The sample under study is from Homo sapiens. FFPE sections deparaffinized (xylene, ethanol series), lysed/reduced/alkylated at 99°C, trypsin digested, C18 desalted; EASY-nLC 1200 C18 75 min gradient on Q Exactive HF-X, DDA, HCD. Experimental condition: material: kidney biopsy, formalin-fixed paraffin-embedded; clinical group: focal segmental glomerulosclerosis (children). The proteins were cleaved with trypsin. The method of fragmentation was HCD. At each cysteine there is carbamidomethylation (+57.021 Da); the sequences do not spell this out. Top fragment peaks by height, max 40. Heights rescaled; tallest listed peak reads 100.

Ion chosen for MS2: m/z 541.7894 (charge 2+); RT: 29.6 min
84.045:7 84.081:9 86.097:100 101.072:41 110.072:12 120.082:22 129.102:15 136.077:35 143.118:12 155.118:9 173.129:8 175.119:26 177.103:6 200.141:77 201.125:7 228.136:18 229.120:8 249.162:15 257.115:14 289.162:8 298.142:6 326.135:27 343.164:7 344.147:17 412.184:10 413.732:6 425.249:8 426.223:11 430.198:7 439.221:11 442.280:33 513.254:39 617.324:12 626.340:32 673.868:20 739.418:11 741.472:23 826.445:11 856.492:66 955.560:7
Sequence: (fo)-DLSLLSHGGR
How sure: 0.75
Could also be: none of these - 0.25
Measured neutral mass: 1081.564 Da
Fragment assignments:
84.045 7 unassigned
84.081 9 unassigned
86.097 100 immonium L/I
101.072 41 unassigned
110.072 12 immonium H
120.082 22 unassigned
129.102 15 unassigned
136.077 35 unassigned
143.118 12 unassigned
155.118 9 unassigned
173.129 8 int(LS-CO)
175.119 26 y(1)
177.103 6 unassigned
200.141 77 unassigned
201.125 7 int(LS)
228.136 18 unassigned
229.120 8 a(2)
249.162 15 unassigned
257.115 14 b(2)
289.162 8 y(3)
298.142 6 unassigned
326.135 27 b(3)-H2O
343.164 7 unassigned
344.147 17 b(3)
412.184 10 unassigned
413.732 6 y(8)++
425.249 8 unassigned
426.223 11 y(4)
430.198 7 unassigned
439.221 11 b(4)-H2O
442.280 33 unassigned
513.254 39 y(5)
617.324 12 unassigned
626.340 32 y(6)
673.868 20 unassigned
739.418 11 y(7)
741.472 23 unassigned
826.445 11 unassigned
856.492 66 unassigned
955.560 7 unassigned